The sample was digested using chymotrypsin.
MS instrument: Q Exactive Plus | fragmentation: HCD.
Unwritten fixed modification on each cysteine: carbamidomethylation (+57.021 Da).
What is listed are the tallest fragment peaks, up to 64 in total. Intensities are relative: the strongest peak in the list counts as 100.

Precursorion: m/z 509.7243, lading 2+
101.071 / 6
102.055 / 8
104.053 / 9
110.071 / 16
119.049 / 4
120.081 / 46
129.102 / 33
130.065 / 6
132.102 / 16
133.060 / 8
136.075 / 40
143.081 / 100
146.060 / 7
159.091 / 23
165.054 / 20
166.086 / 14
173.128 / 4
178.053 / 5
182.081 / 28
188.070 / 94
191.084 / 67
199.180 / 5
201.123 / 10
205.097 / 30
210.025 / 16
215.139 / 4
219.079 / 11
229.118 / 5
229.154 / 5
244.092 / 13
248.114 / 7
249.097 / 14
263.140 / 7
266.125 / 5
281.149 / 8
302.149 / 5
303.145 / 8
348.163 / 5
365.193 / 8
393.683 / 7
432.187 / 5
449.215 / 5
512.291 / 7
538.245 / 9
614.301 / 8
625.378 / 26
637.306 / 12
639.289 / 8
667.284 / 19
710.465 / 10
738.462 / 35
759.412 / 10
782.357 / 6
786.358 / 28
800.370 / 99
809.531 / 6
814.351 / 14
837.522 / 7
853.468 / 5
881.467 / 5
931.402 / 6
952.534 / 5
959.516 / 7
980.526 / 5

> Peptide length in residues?
7 residues in total.

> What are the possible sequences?
SMYREFW
Confidence: 99%

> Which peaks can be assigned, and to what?
- E immonium, 102.055
- M immonium, 104.053
- F immonium, 120.081
- Y immonium, 136.075
- W immonium, 159.091
- a2, 191.084
- y1, 205.097
- b2, 219.079
- internal YRE, 449.215
- b4, 538.245
- y4, 637.306
- a5, 639.289
- b5, 667.284
- y5-H2O, 782.357
- a6, 786.358
- y5, 800.370
- b6, 814.351
- y6, 931.402

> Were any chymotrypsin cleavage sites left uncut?
2 found, after Y3 and F6.

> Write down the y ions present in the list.
y1, y4, y5 and y6.

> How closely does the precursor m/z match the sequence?
The mass error is -3.7 ppm, as the calculated m/z is 509.7262.